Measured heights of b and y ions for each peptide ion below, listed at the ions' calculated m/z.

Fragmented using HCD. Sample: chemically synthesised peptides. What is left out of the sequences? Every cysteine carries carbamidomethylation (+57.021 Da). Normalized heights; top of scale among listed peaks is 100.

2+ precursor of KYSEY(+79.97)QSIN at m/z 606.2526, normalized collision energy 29
1. 133.0608[100%] "y1"
2. 246.1448[7%] "y2"
3. 440.1678[4%] "b6^2+"
4. 483.6839[17%] "b7^2+"
5. 508.2402[8%] "b4"
6. 751.2698[6%] "b5"
7. 879.3284[34%] "b6"
8. 966.3605[66%] "b7"
9. 1079.4445[63%] "b8"

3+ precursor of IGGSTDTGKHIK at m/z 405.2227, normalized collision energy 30
1. 147.1128[19%] "y1"
2. 171.1128[7%] "b2"
3. 260.1969[16%] "y2"
4. 342.2136[9%] "y6^2+"
5. 397.2558[15%] "y3"
6. 450.2509[13%] "y8^2+"
7. 493.7669[26%] "y9^2+"
8. 522.2776[20%] "y10^2+"
9. 550.7884[100%] "y11^2+"
10. 582.3722[11%] "y5"
11. 683.4199[22%] "y6"
12. 798.4468[18%] "y7"
13. 899.4945[10%] "y8"
14. 954.4639[7%] "b10"

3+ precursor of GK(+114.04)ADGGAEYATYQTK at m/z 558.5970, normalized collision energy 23
1. 147.1128[6%] "y1"
2. 248.1605[7%] "y2"
3. 300.1666[9%] "b2"
4. 320.6687[6%] "y5^2+"
5. 336.1590[13%] "b7^2+"
6. 356.1872[9%] "y6^2+"
7. 371.2037[6%] "b3"
8. 376.2191[8%] "y3"
9. 400.6803[25%] "b8^2+"
10. 437.7189[31%] "y7^2+"
11. 482.2120[15%] "b9^2+"
12. 486.2307[7%] "b4"
13. 517.7305[18%] "b10^2+"
14. 539.2824[35%] "y4"
15. 600.2736[16%] "b6"
16. 640.3301[95%] "y5"
17. 671.3107[43%] "b7"
18. 711.3672[91%] "y6"
19. 800.3533[100%] "b8"
20. 874.4305[45%] "y7"
21. 963.4166[21%] "b9"
22. 1003.4731[8%] "y8"

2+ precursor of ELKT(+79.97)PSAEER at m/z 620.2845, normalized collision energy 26
1. 175.1190[7%] "y1"
2. 304.1616[19%] "y2"
3. 371.2289[10%] "b3"
4. 433.2041[3%] "y3"
5. 499.2212[43%] "y8^2+"
6. 504.2412[7%] "y4"
7. 552.2429[9%] "b4"
8. 555.7632[20%] "y9^2+"
9. 591.2733[4%] "y5"
10. 688.3260[100%] "y6"
11. 869.3400[14%] "y7"
12. 997.4350[8%] "y8"

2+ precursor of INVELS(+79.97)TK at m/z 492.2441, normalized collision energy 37
1. 147.1128[25%] "y1"
2. 228.1343[100%] "b2"
3. 248.1605[31%] "y2"
4. 327.2027[4%] "b3"
5. 415.1588[10%] "y3"
6. 456.2453[3%] "b4"
7. 528.2429[4%] "y4"
8. 870.3969[7%] "y7"

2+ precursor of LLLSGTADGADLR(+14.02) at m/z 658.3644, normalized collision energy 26
1. 189.1346[3%] "y1"
2. 227.1754[100%] "b2"
3. 302.2187[33%] "y2"
4. 340.2595[22%] "b3"
5. 416.7116[1%] "y8^2+"
6. 417.2456[4%] "y3"
7. 427.2915[11%] "b4"
8. 445.2223[3%] "y9^2+"
9. 484.3130[3%] "b5"
10. 488.2827[3%] "y4"
11. 488.7383[6%] "y10^2+"
12. 545.2804[64%] "y11^2+"
13. 585.3607[4%] "b6"
14. 601.8224[7%] "y12^2+"
15. 656.3978[4%] "b7"
16. 660.3311[39%] "y6"
17. 731.3682[35%] "y7"
18. 771.4247[2%] "b8"
19. 832.4159[21%] "y8"
20. 889.4374[52%] "y9"
21. 976.4694[90%] "y10"
22. 1014.5102[3%] "b11"
23. 1089.5535[41%] "y11"
24. 1202.6376[1%] "y12"

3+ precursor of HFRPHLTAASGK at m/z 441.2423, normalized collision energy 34
1. 147.1128[45%] "y1"
2. 204.1343[25%] "y2"
3. 221.1215[2%] "b3^2+"
4. 285.1346[9%] "b2"
5. 291.1663[20%] "y3"
6. 338.1773[27%] "b5^2+"
7. 362.2034[8%] "y4"
8. 394.7194[25%] "b6^2+"
9. 433.2405[9%] "y5"
10. 441.2357[100%] "b3"
11. 445.2432[39%] "b7^2+"
12. 480.7617[50%] "b8^2+"
13. 516.2803[36%] "b9^2+"
14. 519.2961[7%] "y10^2+"
15. 534.2882[16%] "y6"
16. 538.2885[7%] "b4"
17. 559.7963[8%] "b10^2+"
18. 588.3071[8%] "b11^2+"
19. 592.8304[32%] "y11^2+"
20. 647.3723[10%] "y7"
21. 675.3474[20%] "b5"
22. 788.4315[3%] "b6"
23. 881.4839[5%] "y9"
24. 960.5162[2%] "b8"

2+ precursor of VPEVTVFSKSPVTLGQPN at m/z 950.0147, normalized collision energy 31
1. 133.0608[5%] "y1"
2. 197.1284[7%] "b2"
3. 230.1135[100%] "y2"
4. 326.1711[31%] "b3"
5. 358.1721[2%] "y3"
6. 415.1936[2%] "y4"
7. 425.2395[9%] "b4"
8. 526.2871[11%] "b5"
9. 528.2776[2%] "y5"
10. 625.3555[9%] "b6"
11. 629.3253[2%] "y6"
12. 686.3796[1%] "b13^2+"
13. 742.9216[2%] "b14^2+"
14. 771.4323[2%] "b15^2+"
15. 772.4240[6%] "b7"
16. 825.4465[2%] "y8"
17. 835.4616[3%] "b16^2+"
18. 859.4560[2%] "b8"
19. 987.5510[3%] "b9"
20. 1040.5735[2%] "y10"
21. 1074.5830[6%] "b10"
22. 1127.6055[3%] "y11"
23. 1171.6357[2%] "b11"
24. 1270.7042[4%] "b12"
25. 1274.6740[5%] "y12"
26. 1371.7518[1%] "b13"
27. 1373.7423[2%] "y13"
28. 1474.7900[2%] "y14"
29. 1484.8359[2%] "b14"
30. 1541.8574[1%] "b15"
31. 1669.9159[4%] "b16"

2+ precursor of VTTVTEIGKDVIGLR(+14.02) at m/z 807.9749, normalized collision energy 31
1. 189.1346[14%] "y1"
2. 201.1234[7%] "b2"
3. 302.1711[15%] "b3"
4. 359.2401[12%] "y3"
5. 401.2395[4%] "b4"
6. 557.3350[5%] "y10^2+"
7. 571.3926[19%] "y5"
8. 607.8588[32%] "y11^2+"
9. 631.3297[6%] "b6"
10. 657.3930[26%] "y12^2+"
11. 686.4196[19%] "y6"
12. 707.9169[40%] "y13^2+"
13. 744.4138[4%] "b7"
14. 758.4407[28%] "y14^2+"
15. 814.5145[14%] "y7"
16. 871.5359[100%] "y8"
17. 984.6201[54%] "y9"
18. 1113.6626[28%] "y10"
19. 1214.7103[78%] "y11"
20. 1313.7787[6%] "y12"